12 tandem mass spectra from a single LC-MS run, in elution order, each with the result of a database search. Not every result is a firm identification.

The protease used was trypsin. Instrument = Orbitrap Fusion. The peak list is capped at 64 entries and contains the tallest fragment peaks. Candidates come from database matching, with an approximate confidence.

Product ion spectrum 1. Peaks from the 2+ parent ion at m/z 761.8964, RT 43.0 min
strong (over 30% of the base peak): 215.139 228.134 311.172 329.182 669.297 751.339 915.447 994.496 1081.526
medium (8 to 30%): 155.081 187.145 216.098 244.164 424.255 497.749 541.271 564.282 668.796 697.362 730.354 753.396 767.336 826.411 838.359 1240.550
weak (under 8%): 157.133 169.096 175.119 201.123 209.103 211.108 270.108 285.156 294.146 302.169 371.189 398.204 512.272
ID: not identified

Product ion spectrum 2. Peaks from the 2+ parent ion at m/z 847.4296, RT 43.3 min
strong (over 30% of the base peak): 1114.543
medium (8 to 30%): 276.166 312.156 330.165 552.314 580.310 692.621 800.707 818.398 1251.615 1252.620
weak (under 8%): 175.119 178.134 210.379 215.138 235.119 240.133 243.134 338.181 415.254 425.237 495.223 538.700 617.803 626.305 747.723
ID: no confident match

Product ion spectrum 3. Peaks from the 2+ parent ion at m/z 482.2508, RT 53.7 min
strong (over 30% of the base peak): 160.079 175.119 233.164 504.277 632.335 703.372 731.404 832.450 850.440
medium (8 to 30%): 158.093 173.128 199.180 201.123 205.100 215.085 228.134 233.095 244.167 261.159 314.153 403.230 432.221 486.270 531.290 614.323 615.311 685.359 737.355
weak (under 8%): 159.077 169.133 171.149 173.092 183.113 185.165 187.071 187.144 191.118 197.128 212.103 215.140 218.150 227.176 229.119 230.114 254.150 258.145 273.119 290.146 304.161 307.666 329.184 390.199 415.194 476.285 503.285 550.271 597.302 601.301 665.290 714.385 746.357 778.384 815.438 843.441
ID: MTVQTLDR
Match confidence: secure
Fragment assignments:
| m/z | ion |
|---|---|
| 632.335 | y5 |
| 175.119 | y1 |
| 731.404 | y6 |
| 504.277 | y4 |
| 832.450 | y7 |
| 215.085 | b2-H2O |
| 205.100 | a2 |
| 615.311 | y5-NH3 |
| 233.095 | b2 |
| 173.128 | internal TV-CO |
| 201.123 | internal TV |
| 614.323 | y5-H2O |
| 403.230 | y3 |
| 228.134 | internal VQ |
| 486.270 | y4-H2O |
| 314.153 | b3-H2O |
| 158.093 | y1-NH3 |
| 290.146 | y2 |
| 183.113 | internal TV-H2O |
| 187.144 | internal TL-CO |
| 273.119 | y2-NH3 |
| 329.184 | internal TVQ |
| 229.119 | internal LD |
| 307.666 | y5-H2O++ |
| 212.103 | internal QT-H2O |
| 215.140 | internal TL |
| 197.128 | internal TL-H2O |
| 230.114 | internal QT |

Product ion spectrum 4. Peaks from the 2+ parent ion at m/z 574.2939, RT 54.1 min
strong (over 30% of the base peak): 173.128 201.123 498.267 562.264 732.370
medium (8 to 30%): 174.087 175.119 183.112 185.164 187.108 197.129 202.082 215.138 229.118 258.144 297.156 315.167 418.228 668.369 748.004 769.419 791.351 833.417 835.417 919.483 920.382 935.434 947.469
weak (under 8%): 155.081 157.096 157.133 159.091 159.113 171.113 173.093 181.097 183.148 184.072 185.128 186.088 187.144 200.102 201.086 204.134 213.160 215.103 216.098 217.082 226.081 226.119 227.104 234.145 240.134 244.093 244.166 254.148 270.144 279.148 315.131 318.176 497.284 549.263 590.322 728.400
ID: no confident match

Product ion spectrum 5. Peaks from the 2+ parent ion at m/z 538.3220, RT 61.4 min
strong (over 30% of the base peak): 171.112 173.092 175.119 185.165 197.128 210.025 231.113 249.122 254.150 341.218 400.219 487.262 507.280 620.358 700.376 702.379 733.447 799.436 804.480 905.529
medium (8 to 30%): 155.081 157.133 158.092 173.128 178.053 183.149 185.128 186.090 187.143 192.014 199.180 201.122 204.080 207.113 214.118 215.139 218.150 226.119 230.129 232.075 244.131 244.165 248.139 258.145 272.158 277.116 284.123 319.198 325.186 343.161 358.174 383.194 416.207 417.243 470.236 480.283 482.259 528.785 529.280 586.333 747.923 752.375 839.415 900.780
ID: VATAILSTTAK
Match confidence: secure
Fragment assignments:
| m/z | ion |
|---|---|
| 171.112 | b2 |
| 620.358 | y6 |
| 733.447 | y7 |
| 507.280 | y5 |
| 254.150 | b3-H2O |
| 804.480 | y8 |
| 905.529 | y9 |
| 226.119 | internal ATA-H2O |
| 201.122 | y2-NH3 |
| 325.186 | b4-H2O |
| 218.150 | y2 |
| 480.283 | y10-NH3++ |
| 244.131 | internal ATA |
| 272.158 | b3 |
| 319.198 | y3 |
| 244.165 | a3 |

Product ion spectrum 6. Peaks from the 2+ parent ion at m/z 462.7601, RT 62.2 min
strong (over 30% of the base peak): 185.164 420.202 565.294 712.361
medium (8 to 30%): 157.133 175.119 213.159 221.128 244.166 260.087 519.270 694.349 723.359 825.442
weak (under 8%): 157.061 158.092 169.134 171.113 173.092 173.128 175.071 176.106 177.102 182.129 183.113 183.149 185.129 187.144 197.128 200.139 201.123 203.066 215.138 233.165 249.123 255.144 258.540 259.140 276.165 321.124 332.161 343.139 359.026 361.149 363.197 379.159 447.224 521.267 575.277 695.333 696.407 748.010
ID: VLFTTSTR
Match confidence: probable
Fragment assignments:
| m/z | ion |
|---|---|
| 712.361 | y6 |
| 185.164 | a2 |
| 565.294 | y5 |
| 213.159 | b2 |
| 175.119 | y1 |
| 825.442 | y7 |
| 221.128 | internal FT-CO |
| 694.349 | y6-H2O |
| 158.092 | y1-NH3 |
| 695.333 | y6-NH3 |
| 447.224 | y4-NH3 |
| 259.140 | y2-NH3 |
| 249.123 | internal FT |
| 363.197 | y3 |
| 276.165 | y2 |

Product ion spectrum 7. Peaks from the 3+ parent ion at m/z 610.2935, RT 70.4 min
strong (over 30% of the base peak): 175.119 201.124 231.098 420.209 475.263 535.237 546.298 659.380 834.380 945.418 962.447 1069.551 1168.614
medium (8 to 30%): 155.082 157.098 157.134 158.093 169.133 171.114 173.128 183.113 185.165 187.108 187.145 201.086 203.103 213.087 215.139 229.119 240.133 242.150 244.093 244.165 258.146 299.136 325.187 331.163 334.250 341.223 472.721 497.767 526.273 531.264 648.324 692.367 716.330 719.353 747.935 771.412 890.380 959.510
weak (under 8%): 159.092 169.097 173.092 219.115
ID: no reliable match

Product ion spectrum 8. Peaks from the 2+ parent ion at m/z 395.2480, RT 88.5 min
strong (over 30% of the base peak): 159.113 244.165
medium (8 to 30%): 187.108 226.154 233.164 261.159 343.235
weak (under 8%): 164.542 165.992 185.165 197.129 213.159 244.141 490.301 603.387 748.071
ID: SVIFVPK
Match confidence: probable
Fragment assignments:
| m/z | ion |
|---|---|
| 159.113 | a2 |
| 244.165 | y2 |
| 233.164 | internal IF-CO |
| 261.159 | internal IF |
| 187.108 | b2 |
| 226.154 | y2-H2O |
| 343.235 | y3 |
| 490.301 | y4 |
| 603.387 | y5 |
| 213.159 | internal VI |
| 197.129 | internal VP |
| 185.165 | internal VI-CO |

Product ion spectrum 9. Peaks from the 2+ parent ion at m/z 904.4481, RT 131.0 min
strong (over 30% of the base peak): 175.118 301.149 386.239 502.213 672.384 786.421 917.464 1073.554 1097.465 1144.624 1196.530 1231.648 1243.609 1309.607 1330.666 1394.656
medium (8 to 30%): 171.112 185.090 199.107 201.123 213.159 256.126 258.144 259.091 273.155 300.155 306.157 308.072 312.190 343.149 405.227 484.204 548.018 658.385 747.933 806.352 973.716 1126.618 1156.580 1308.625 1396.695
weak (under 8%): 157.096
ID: SGVGISSM(ox)GVMNPGLVMR
Match confidence: secure
Fragment assignments:
| m/z | ion |
|---|---|
| 672.384 | y6 |
| 301.149 | b4 |
| 1073.554 | y10 |
| 1394.656 | y13 |
| 917.464 | y8 |
| 175.118 | y1 |
| 786.421 | y7 |
| 306.157 | y2 |
| 273.155 | a4 |
| 405.227 | y3 |
| 258.144 | internal GIS |

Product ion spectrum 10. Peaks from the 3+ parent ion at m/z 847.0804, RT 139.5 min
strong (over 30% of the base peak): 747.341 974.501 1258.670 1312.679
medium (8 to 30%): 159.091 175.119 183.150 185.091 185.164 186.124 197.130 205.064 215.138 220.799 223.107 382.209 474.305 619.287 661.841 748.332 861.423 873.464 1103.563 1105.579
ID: unassigned

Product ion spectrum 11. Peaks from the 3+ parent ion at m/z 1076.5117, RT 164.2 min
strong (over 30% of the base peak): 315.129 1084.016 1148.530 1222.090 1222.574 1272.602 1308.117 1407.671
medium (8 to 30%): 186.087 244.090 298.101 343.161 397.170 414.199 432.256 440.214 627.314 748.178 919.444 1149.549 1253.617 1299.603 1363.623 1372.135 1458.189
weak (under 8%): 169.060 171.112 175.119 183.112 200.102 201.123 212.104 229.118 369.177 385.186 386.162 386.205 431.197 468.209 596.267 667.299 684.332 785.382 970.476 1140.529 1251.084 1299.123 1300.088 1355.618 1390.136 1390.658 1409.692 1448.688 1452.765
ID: none found

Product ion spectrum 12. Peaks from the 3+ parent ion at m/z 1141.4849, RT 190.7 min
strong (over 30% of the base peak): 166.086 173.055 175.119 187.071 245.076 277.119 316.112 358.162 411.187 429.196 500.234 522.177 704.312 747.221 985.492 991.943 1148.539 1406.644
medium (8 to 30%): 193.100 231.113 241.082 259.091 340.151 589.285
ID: EDLAALEKDYEEVGIETAEGEGEEEGYGDEF
Match confidence: probable
Fragment assignments:
| m/z | ion |
|---|---|
| 277.119 | y2-H2O |
| 245.076 | b2 |
| 1148.539 | b10 |
| 411.187 | b4-H2O |
| 1406.644 | b12 |
| 500.234 | b5 |
| 166.086 | y1 |
| 985.492 | b9 |
| 429.196 | b4 |
| 173.055 | internal GD |
| 187.071 | internal EG |
| 316.112 | internal EGE |
| 358.162 | b3 |
| 340.151 | b3-H2O |
| 259.091 | internal EE |
| 241.082 | internal EE-H2O |